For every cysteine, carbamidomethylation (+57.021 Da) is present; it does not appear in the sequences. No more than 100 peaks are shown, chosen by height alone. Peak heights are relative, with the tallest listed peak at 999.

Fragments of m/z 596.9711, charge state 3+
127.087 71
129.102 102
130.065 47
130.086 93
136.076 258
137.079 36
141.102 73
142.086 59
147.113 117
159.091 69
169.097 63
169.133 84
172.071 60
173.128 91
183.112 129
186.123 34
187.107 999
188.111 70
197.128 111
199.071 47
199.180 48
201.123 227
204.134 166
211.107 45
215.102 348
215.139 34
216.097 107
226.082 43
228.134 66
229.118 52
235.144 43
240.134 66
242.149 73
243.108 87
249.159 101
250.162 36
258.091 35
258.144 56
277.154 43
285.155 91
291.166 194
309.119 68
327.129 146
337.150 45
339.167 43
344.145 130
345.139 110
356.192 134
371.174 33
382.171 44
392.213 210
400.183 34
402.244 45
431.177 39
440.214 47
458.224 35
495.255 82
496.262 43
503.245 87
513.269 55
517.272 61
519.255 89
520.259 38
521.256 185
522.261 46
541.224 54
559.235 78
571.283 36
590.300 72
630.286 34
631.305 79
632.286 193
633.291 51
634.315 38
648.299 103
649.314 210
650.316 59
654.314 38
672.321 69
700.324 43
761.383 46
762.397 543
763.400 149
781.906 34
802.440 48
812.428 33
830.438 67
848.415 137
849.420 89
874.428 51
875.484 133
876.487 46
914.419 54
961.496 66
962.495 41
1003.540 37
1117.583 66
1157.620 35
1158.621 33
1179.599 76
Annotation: none
Best match: unidentified

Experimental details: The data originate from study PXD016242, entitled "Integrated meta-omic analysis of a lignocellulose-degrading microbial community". The sample: organism: SEM1b microbial consortium (Ruminiclostridium thermocellum, Coprothermobacter proteolyticus, Methanothermobacter thermautotrophicus and others); material: cells from culture; medium: spruce cellulose medium; time: 18 h. Peptides were produced with trypsin as the protease. Peptides were fragmented with HCD and the spectra were recorded on Q Exactive.